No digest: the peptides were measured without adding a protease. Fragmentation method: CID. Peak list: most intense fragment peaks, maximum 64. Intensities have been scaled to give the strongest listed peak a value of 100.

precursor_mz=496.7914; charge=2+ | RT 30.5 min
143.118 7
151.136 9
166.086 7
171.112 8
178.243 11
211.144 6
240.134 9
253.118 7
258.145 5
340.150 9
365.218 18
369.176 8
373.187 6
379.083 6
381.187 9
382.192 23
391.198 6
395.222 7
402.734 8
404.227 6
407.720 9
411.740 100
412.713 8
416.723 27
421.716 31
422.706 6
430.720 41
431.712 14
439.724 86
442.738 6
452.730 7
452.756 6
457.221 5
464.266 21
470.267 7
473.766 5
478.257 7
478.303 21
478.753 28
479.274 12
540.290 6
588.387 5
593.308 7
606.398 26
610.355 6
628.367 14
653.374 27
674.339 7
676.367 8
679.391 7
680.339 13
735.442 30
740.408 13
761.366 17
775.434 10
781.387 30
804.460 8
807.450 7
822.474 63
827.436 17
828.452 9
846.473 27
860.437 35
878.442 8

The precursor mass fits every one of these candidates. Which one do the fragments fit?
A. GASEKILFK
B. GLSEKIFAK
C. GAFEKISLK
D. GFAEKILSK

B, i.e. GLSEKIFAK. The counts of b and y ions that match are 1 for A, 11 for B, 1 for C and 1 for D.

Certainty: very strong, 99%
Ions assigned: 411.740 [y7^2] | 822.474 [y7] | 735.442 [y6] | 846.473 [b8] | 606.398 [y5] | 478.303 [y4] | 365.218 [y3] | 628.367 [b6] | 775.434 [b7] | 240.134 [b3-H2O] | 402.734 [y7-H2O^2] | 804.460 [y7-H2O] | 369.176 [b4-H2O] | 171.112 [b2] | 143.118 [a2] | 610.355 [b6-H2O] | 258.145 [b3]
Looks chimeric with: IPTSARSM[+15.9949]L, 2+, precursor 496.26. Ions: 211.144 [b2] | 593.308 [y5] | 680.339 [y6] | 781.387 [y7] | 878.442 [y8]